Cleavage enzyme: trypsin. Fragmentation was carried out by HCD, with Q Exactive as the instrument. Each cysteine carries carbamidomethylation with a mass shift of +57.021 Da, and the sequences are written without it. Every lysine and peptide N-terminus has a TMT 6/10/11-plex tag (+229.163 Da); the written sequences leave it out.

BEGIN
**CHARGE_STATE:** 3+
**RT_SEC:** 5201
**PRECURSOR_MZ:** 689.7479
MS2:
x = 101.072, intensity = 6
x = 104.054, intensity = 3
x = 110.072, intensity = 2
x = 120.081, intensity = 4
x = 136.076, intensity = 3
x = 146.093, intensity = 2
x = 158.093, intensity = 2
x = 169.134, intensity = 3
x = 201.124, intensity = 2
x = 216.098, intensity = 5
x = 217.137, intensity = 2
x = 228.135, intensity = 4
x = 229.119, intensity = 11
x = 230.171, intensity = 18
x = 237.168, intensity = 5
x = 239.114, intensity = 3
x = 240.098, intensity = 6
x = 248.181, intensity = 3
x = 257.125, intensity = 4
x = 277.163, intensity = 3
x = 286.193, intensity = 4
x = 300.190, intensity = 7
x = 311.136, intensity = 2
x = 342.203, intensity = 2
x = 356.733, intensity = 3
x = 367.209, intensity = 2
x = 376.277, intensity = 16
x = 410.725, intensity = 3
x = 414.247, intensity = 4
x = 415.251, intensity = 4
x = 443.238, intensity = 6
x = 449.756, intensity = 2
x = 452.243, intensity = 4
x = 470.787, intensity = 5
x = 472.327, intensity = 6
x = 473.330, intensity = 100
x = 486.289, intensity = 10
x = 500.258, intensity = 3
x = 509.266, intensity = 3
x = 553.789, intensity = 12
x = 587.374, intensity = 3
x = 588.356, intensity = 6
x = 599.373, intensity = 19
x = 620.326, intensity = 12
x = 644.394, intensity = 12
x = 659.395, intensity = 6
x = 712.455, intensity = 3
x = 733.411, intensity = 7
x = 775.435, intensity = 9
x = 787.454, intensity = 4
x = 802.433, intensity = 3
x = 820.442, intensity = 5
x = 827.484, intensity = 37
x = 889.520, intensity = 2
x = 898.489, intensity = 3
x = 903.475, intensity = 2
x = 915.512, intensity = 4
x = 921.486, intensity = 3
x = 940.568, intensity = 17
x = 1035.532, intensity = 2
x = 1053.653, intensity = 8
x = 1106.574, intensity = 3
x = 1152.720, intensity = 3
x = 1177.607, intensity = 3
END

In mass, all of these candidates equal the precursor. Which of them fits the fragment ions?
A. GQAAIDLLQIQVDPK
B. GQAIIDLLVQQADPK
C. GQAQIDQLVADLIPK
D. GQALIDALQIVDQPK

GQAIIDLLVQQADPK, choice B. b and y ions matched in the spectrum: 6 for A, 15 for B, 5 for C and 8 for D.

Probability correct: 0.99
Peaks accounted for:
473.330 y2
827.484 b6
599.373 b4
230.171 cleaved tag
940.568 b7
376.277 y1
229.119 int ID
486.289 b3
1053.653 b8
659.395 y4
101.072 Q immonium
588.356 y3
237.168 y2 2+
257.125 int QQ
228.135 int VQ
787.454 y5
415.251 b2
915.512 y6
1152.720 b9
712.455 b5
898.489 y6-NH3
201.124 int ID-CO
342.203 int IID